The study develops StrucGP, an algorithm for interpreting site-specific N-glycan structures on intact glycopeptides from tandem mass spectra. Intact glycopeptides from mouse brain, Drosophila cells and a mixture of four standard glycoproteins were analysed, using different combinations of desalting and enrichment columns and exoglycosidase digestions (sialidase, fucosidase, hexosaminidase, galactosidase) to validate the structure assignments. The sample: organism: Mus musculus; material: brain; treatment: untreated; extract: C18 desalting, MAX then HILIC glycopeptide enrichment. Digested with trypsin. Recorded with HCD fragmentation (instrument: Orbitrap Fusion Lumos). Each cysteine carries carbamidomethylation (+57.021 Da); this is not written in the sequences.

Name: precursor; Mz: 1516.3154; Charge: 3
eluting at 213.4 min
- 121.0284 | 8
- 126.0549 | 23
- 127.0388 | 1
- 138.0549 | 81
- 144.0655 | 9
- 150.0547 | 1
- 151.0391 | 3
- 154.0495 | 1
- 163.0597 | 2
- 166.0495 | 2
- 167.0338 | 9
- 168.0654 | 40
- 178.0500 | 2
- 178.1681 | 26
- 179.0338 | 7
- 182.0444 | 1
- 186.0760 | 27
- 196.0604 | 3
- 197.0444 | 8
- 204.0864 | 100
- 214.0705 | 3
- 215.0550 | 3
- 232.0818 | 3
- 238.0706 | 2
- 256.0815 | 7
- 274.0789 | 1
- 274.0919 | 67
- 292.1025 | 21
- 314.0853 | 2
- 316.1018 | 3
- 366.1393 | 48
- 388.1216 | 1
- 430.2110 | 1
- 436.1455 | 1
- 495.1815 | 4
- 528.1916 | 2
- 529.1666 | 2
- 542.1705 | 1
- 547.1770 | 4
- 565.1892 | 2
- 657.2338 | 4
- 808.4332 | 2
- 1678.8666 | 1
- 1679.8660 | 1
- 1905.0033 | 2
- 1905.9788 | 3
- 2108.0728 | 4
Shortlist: unassigned
Measured neutral mass: 4545.924 Da